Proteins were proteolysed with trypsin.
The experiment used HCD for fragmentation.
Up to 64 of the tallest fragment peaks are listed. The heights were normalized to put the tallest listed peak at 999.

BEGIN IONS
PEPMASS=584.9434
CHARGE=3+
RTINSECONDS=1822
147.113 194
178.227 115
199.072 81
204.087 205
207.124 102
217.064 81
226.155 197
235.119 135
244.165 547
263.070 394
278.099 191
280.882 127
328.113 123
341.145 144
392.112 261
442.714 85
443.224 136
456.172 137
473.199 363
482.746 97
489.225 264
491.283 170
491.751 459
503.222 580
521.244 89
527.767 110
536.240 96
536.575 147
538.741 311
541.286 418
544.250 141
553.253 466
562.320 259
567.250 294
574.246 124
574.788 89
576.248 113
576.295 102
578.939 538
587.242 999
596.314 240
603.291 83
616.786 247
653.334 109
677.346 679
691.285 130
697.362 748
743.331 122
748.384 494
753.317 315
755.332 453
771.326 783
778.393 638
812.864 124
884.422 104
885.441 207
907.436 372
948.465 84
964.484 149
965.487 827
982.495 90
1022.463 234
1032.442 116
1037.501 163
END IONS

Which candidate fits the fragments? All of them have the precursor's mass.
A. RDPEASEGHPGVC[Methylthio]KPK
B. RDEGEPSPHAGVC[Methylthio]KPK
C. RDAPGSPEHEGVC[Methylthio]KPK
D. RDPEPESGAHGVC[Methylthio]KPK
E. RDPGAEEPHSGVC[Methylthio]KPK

B; RDEGEPSPHAGVC[Methylthio]KPK. Tally of matched b and y ions: 8 for A, 16 for B, 8 for C, 10 for D and 8 for E.

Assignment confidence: 0.99
Assigned peaks:
147.113  y1
207.124  internal PH-CO
226.155  y2-H2O
235.119  internal PH
244.165  y2
278.099  internal C[Methylthio]K
443.224  y8++
491.751  y9++
503.222  b9++
538.741  b10++
567.250  b11++
574.788  y11-H2O++
578.939  p-H2O+++
587.242  b5
616.786  b12++
677.346  y6
691.285  b13++
743.331  a7
748.384  y7
753.317  b7-H2O
755.332  b14++
771.326  b7
885.441  y8
982.495  y9